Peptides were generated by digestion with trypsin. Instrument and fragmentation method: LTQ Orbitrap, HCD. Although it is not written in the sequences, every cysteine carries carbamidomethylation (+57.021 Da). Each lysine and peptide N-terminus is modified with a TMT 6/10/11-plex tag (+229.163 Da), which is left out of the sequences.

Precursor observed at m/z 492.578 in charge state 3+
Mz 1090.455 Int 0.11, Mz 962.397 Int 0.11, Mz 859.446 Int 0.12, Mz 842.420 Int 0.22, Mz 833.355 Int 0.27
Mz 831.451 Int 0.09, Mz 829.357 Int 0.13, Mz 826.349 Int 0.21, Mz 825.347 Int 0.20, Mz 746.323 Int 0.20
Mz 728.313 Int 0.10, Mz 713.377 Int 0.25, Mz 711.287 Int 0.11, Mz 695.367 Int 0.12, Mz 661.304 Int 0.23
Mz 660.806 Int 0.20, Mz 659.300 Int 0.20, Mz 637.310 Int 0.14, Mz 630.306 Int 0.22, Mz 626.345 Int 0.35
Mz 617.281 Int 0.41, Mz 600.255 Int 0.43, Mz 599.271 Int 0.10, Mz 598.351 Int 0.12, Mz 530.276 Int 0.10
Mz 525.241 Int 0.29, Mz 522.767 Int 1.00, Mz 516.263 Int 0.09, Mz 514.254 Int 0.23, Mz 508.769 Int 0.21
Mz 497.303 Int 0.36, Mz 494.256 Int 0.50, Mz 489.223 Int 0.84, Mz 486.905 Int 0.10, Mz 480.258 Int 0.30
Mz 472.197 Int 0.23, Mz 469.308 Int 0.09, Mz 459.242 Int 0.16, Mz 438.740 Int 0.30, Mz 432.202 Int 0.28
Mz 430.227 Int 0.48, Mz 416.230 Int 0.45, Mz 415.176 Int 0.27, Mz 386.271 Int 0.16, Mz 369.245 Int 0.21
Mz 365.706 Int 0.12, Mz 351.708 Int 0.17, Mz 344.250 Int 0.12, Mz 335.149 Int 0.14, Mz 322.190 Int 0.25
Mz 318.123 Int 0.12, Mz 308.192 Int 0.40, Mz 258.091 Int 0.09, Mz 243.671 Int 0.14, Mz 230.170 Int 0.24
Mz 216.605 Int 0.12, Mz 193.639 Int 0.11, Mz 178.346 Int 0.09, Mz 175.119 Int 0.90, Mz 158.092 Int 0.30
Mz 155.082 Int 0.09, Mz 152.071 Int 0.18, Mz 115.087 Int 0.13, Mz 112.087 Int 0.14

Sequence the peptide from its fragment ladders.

The precursor appears at m/z 492.578 with charge 3+; its neutral mass is 1474.712 Da.

The y ions, taken from the C-terminus, build up from water plus a proton (19.018):
y1 175.119: +156.101 = R
y2 335.149: +160.030 = C(+57.02)
y3 432.202: +97.053 = P
y4 489.223: +57.021 = G
y5 617.281: +128.058 = Q
y6 746.323: +129.042 = E
y7 833.355: +87.032 = S
y8 962.397: +129.042 = E
y9 1090.455: +128.058 = Q
How far from the last y ion to MH+? 385.26 = R with the terminal +229.16

The b ladder begins at 1.007 (a proton) and is read from the N-terminus:
b1 386.271: +385.264 = R with the terminal +229.16
b 859.446: +473.175 = residues left unassigned

The match is the peptide RQESEQGPCR. Its calculated mass is 1474.715 Da.

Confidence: confident
Identified fragments:
mz,ion
112.087,imm. R-NH3
155.082,int GP
158.092,y1-NH3
175.119,y1
193.639,b1(2+)
216.605,y3(2+)
230.170,tag ion
258.091,int PC
318.123,y2-NH3
322.190,b3(2+)
335.149,y2
365.706,b4(2+)
386.271,b1
415.176,y3-NH3
430.227,b5(2+)
432.202,y3
472.197,y4-NH3
486.905,prec-NH3(3+)
489.223,y4
494.256,b6(2+)
497.303,b2-NH3
514.254,b7-NH3(2+)
522.767,b7(2+)
600.255,y5-NH3
617.281,y5
626.345,b3-NH3
713.377,b4-NH3
728.313,y6-H2O
746.323,y6
831.451,a5
833.355,y7
842.420,b5-NH3
859.446,b5
962.397,y8
1090.455,y9